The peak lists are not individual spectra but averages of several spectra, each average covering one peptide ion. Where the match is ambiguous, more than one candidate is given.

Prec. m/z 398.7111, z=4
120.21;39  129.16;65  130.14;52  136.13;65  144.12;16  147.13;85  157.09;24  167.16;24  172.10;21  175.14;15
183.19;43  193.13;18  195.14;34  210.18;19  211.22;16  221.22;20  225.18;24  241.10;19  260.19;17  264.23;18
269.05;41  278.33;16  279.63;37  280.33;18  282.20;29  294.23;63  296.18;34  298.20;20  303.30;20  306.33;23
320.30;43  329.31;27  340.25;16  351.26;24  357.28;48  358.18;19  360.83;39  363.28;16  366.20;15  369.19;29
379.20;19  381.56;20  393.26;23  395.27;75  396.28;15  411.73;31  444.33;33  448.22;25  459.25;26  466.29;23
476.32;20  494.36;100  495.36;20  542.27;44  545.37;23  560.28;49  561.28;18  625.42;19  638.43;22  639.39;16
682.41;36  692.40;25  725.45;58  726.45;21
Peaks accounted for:
147.13,y_1
260.19,y_2
357.28,y_3
444.33,y_4
638.43,y_6
725.45,y_7
363.28,y_7 2+
411.73,y_8 2+
296.18,b_3
459.25,b_4
560.28,b_5
329.31,b_6 2+
129.16,y_1-H2O
340.25,y_3-NH3
542.27,b_5-H2O
136.13,imm. Y
561.28,b_5 13C
726.45,y_7 13C
Best hit: TGHYTPLPSGHSPLK
Probability: 99%
PTMs: none
Monoisotopic mass: 1590.8154 Da
Share of listed intensity explained: 34%
Bonds covered: 11 of 14

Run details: Sample from Zea mays. The spectra were recorded with HCD fragmentation. Low-resolution MS/MS; allow 0.5 m/z on fragment masses.